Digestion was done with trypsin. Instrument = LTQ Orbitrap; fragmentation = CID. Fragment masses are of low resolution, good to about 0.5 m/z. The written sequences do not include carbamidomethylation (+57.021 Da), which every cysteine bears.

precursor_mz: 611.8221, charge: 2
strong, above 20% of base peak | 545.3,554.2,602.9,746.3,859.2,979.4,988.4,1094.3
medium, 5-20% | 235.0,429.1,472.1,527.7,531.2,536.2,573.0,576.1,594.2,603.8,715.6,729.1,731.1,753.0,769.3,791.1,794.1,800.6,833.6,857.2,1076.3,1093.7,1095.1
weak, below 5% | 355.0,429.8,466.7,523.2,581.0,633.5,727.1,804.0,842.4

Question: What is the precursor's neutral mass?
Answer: Evaluating 2 × (m/z − 1.00728) gives 1221.630 Da.

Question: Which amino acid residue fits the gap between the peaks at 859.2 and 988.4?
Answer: A gap of 129.2 fits glutamate (E), residue mass 129.0.

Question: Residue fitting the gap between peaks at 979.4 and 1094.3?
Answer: The interval measures 114.9 and matches aspartate (D), residue mass 115.0.

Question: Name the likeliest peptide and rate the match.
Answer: KDGKFGLIETD, 0.99

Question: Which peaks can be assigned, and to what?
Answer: {"235.0": "y2", "429.1": "b4", "536.2": "b10-H2O++", "545.3": "b10++", "576.1": "b5", "602.9": "p-H2O++", "729.1": "b7-NH3", "746.3": "b7", "794.1": "y7", "842.4": "b8-NH3", "859.2": "b8", "979.4": "y9", "988.4": "b9", "1076.3": "y10-H2O", "1094.3": "y10"}

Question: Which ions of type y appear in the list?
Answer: y2, y7, y9 and y10.

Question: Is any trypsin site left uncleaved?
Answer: 2, on the C-terminal side of K1 and K4.